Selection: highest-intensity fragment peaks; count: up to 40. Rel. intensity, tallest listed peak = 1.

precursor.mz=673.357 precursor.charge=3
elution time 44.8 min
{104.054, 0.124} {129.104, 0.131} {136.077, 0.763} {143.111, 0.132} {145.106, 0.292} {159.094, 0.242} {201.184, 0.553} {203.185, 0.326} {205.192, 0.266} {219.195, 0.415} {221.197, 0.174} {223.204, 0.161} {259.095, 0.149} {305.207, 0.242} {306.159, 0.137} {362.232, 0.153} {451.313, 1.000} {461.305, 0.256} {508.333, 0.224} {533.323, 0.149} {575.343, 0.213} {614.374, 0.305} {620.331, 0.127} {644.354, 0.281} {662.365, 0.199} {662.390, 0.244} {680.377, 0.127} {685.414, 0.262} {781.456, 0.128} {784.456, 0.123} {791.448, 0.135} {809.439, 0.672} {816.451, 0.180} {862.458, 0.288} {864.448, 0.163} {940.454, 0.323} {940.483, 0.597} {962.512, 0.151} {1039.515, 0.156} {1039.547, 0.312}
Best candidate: [iTRAQ8plex]-GVNSFMVYMAYK[iTRAQ8plex] - 99%
Modifications: an iTRAQ 8-plex tag on the N-terminus and an iTRAQ 8-plex tag on K12 | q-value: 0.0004 | Source protein: Amidohydrolase-related domain-containing protein (DPYSL3, A0ABI7Z0G8) | Location: 277-288 | Precursor neutral mass: 2017.049 Da | Stretches of unproven order: none
Labelled peaks:
104.05: imm M
136.08: imm Y
362.23: b(1)+
451.31: y(1)+
461.31: b(2)+
575.34: b(3)+
614.37: y(2)+
644.35: b(4)-H2O+
662.37: b(4)+
685.41: y(3)+
791.45: b(5)-H2O+
809.44: b(5)+
816.45: y(4)+
940.48: b(6)+
1039.55: b(7)+

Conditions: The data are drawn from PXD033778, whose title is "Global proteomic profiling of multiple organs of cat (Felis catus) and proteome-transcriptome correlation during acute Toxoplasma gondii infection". The biological source of the sample is Felis catus. Sample details: time: 7 days post-infection. Enzyme: trypsin. Measured on TripleTOF 5600.